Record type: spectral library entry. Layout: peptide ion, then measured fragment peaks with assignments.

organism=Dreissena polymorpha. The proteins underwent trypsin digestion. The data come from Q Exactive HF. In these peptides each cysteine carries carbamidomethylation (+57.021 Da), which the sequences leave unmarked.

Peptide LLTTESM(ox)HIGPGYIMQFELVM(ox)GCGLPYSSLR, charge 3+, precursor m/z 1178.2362
	261.124, int 85 internal PY
	277.119, int 31 internal FE
	288.204, int 34 y2
	338.182, int 32
	366.139, int 92
	375.235, int 41 y3
	380.154, int 238
	462.267, int 105 y4
	527.354, int 92
	691.372, int 92
	691.872, int 125
	705.357, int 37 y6-NH3
	708.844, int 95 b13++
	709.356, int 38
	722.384, int 999 y6
	765.382, int 37 b14++
	835.473, int 34 y7
	865.437, int 35 b8-CH4SO
	892.490, int 207 y8
	929.451, int 98 b8
	930.437, int 75
	978.525, int 70 b9-CH4SO
	1026.579, int 111
	1042.535, int 142 b9
	1052.510, int 134 y9
	1099.545, int 104 b10
	1109.540, int 461 y10
	1145.551, int 72
	1157.607, int 67
	1160.549, int 33 y20-NH3++
	1173.618, int 34
	1192.577, int 354 y11-CH4SO
	1255.648, int 34
	1256.579, int 379 y11
	1258.595, int 36
	1265.157, int 31
	1291.651, int 189 y12-CH4SO
	1303.615, int 34
	1325.683, int 86
	1355.661, int 179 y12
	1356.642, int 80
	1357.212, int 37
	1357.696, int 96
	1385.618, int 77
	1386.651, int 74
	1388.682, int 36 a13
	1404.730, int 109 y13-CH4SO
	1416.691, int 89 b13
	1465.762, int 39 b14-CH4SO
	1468.721, int 102 y13
	1486.779, int 77
	1501.741, int 33
	1529.754, int 113 b14
	1533.746, int 113
	1539.749, int 32
	1574.867, int 36
	1597.779, int 88 y14
	1660.794, int 75 b15
	1667.910, int 35
	1680.840, int 39 y15-CH4SO
	1688.892, int 92
	1744.823, int 32 y15
	1789.842, int 34
	1857.908, int 35
Chance of being right: 99%

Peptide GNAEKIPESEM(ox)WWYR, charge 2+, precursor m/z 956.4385
	136.076, int 30 Y immonium
	138.055, int 85
	168.066, int 31
	172.072, int 159 b2
	175.119, int 56 y1
	186.074, int 20
	198.088, int 18
	201.087, int 79 internal AE
	204.086, int 61
	213.049, int 23
	213.073, int 30
	226.083, int 16 b3-NH3
	240.134, int 160 internal EK-H2O
	243.109, int 214 b3
	256.092, int 12
	258.144, int 54 internal EK
	309.120, int 29
	311.170, int 29 internal AEK-H2O
	315.132, int 13 internal NAE
	322.161, int 15
	327.132, int 69
	329.182, int 35 internal AEK
	337.114, int 14
	338.182, int 38 y2
	344.156, int 73 a4
	354.140, int 45 b4-H2O
	355.124, int 102 b4-NH3
	371.229, int 33 internal EKI
	372.151, int 231 b4
	440.213, int 16
	442.267, int 13 internal AEKI
	465.206, int 15
	482.233, int 17 b5-H2O
	483.222, int 14 b5-NH3
	500.251, int 54 b5
	524.265, int 30 y3
	578.298, int 15
	585.337, int 92 a6
	595.320, int 120 b6-H2O
	596.313, int 57 b6-NH3
	613.331, int 352 b6
	650.279, int 14 y9++
	650.774, int 16
	710.346, int 31 y4
	793.386, int 16
	857.373, int 14 y5
	924.430, int 14
	1009.461, int 58
	1073.447, int 29 y7
	1138.500, int 17 y8-CH4SO
	1202.522, int 12 b11
	1207.522, int 12
	1217.545, int 11
	1218.533, int 33
	1235.548, int 999 y9-CH4SO
	1281.521, int 30 y9-H2O
	1299.546, int 595 y9
	1348.632, int 178 y10-CH4SO
	1412.635, int 95 y10
	1413.621, int 61
	1476.713, int 39
	1477.735, int 34
	1540.747, int 19 y11
	1541.710, int 15
Chance of being right: 99%